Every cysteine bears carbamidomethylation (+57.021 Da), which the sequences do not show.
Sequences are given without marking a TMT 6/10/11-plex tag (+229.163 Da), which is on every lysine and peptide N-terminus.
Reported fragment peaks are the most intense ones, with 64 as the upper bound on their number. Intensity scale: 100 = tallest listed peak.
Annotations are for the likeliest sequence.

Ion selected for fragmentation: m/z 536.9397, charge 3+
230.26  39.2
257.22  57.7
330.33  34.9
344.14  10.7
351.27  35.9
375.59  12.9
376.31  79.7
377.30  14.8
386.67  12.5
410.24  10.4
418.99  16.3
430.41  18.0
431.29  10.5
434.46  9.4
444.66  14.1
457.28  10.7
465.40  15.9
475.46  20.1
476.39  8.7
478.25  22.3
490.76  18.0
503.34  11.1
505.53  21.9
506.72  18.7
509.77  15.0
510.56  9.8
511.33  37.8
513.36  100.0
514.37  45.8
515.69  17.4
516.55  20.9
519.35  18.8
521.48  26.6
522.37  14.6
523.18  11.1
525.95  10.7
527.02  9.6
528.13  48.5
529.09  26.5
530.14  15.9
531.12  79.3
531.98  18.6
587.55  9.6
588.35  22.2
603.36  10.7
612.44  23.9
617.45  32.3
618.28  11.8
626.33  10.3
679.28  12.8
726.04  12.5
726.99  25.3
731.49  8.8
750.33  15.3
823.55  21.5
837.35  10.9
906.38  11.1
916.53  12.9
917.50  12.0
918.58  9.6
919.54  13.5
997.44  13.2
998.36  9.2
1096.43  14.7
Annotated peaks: y1 +K at 376.31, y2 +H at 513.36, y2 2+ at 257.22, y3 +V at 612.44, y5 2+ +SC at 430.41, b3 +GMT at 519.35, b4 +C at 679.28, b5 +A at 750.33, b6 +S at 837.35, b7 +C at 997.44, b8 +V at 1096.43, b9 2+ +H at 617.45, parent-H2O 3+ at 531.12, y1 13C at 377.30, y2 13C at 514.37, b7 13C at 998.36
Hits:
#1 GMTCASCVHK - very strong
PTMs: only the fixed ones | Elemental formula: C60[13C]8H115N17[15N]2O19S3 | Explained intensity: 40% | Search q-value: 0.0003

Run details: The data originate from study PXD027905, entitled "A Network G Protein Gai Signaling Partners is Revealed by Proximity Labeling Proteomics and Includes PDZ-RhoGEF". The sample was taken from Homo sapiens. The proteins were cleaved with trypsin. How were the spectra acquired? On Orbitrap Fusion, using CID. Fragments were measured at unit resolution, so match them within 0.5 m/z.